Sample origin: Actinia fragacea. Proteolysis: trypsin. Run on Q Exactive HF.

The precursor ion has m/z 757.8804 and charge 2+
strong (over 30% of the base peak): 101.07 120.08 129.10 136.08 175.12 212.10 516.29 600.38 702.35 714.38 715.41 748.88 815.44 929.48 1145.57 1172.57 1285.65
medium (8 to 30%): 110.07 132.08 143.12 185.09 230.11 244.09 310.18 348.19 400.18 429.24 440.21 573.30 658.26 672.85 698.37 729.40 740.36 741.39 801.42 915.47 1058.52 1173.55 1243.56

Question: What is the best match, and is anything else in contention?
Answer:
#1 QTLNENIADNGGLR (confident, 99%)

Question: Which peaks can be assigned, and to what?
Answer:
* 175.12 = y1
* 516.29 = y5
* 702.35 = y7
* 815.44 = y8
* 929.48 = y9
* 1058.52 = y10
* 1172.57 = y11
* 1285.65 = y12
* 230.11 = b2
* 212.10 = b2-H2O
* 440.21 = b4-NH3
* 101.07 = a1
* 748.88 = p-H2O++

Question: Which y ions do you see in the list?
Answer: y1, y5, y7, y8, y9, y10, y11 and y12.

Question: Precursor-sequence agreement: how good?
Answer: theoretical_mz=757.8815; error=-1.5 ppm.

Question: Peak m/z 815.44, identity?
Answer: mz=815.44; ion=y8; description=the last 8 residues (IADNGGLR), charge 1+